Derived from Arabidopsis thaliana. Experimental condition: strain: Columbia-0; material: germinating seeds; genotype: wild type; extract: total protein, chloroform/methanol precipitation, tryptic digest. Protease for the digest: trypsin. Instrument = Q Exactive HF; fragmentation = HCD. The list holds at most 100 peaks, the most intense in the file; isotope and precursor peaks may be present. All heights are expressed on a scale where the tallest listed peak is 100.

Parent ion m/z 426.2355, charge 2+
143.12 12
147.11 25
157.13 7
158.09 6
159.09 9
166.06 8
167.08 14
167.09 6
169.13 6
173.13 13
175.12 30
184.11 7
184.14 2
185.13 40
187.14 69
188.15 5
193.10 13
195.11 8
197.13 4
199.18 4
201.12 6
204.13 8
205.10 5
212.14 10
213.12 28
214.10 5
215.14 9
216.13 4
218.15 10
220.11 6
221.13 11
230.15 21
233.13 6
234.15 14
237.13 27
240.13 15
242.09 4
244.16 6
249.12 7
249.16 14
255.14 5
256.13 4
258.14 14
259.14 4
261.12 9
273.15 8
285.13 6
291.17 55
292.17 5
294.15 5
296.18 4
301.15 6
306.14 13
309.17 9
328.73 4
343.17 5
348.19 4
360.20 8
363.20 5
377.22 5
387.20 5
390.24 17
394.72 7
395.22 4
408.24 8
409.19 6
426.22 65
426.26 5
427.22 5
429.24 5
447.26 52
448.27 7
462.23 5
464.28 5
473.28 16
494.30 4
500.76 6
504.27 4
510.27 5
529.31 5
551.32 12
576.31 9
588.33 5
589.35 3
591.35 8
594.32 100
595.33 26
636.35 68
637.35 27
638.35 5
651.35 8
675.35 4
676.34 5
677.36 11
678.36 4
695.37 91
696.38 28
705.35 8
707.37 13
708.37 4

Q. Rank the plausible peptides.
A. {"(+57.02)-VTFGVGSK": 0.90}

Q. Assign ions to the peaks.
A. 147.11: y1; 234.15: y2; 291.17: y3; 390.24: y4; 447.26: y5; 594.32: y6; 695.37: y7; 348.19: y7²⁺; 258.14: b2; 462.23: b4; 705.35: b7; 216.13: y2-H2O; 273.15: y3-H2O; 429.24: y5-H2O; 576.31: y6-H2O; 677.36: y7-H2O; 240.13: b2-H2O; 387.20: b3-H2O; 230.15: a2; 377.22: a3; 301.15: int(GVGS); 306.14: int(TFG); 292.17: y3 13C; 595.33: y6 13C; 678.36: y7-H2O 13C; 696.38: y7 13C

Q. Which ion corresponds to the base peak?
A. For m/z 594.32, the assignment is y6: the last 6 residues (FGVGSK), charge 1+.

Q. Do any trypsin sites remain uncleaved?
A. Missed cleavages: none.

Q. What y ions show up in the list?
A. y1, y2, y3, y4, y5, y6 and y7.